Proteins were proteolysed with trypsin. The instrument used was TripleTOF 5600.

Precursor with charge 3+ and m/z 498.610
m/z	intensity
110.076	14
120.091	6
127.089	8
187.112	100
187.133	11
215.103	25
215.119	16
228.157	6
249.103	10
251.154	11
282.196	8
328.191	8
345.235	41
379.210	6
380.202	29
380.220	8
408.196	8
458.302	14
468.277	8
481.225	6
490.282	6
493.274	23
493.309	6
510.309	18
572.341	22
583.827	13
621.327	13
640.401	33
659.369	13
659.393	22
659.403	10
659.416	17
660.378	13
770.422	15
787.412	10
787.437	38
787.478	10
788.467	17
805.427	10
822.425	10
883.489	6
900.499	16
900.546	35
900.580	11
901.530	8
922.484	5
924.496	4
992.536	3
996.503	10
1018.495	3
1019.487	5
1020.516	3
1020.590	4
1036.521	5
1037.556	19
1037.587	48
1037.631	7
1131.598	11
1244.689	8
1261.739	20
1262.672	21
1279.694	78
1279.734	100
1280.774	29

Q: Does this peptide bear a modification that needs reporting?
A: No.

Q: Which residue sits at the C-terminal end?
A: R = arginine.

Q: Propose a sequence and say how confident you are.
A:
* DVLEHLQSNLGLR, probability 99%

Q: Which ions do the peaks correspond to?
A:
| m/z | ion |
|---|---|
| 187.112 | a2+ |
| 1279.694 | y11+ |
| 1037.587 | y9+ |
| 345.235 | y3+ |
| 787.437 | y7+ |
| 900.546 | y8+ |
| 380.202 | int LEH |
| 215.103 | b2+ |
| 572.341 | y5+ |
| 659.393 | y6+ |
| 1262.672 | y11-NH3+ |
| 1261.739 | y11-H2O+ |
| 510.309 | y9-H2O++ |
| 770.422 | y7-NH3+ |
| 458.302 | y4+ |
| 660.378 | b12++ |
| 583.827 | y10++ |
| 251.154 | int HL |
| 1131.598 | b10-H2O+ |
| 328.191 | b3+ |
| 379.210 | int HLQ |
| 883.489 | y8-NH3+ |
| 1019.487 | b9-NH3+ |
| 922.484 | b8+ |
| 1036.521 | b9+ |
| 1020.590 | y9-NH3+ |
| 1018.495 | b9-H2O+ |

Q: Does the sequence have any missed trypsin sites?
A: No site was missed.

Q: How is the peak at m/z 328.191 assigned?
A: That peak, m/z 328.191, is b3+: the first 3 residues (DVL), charge 1+.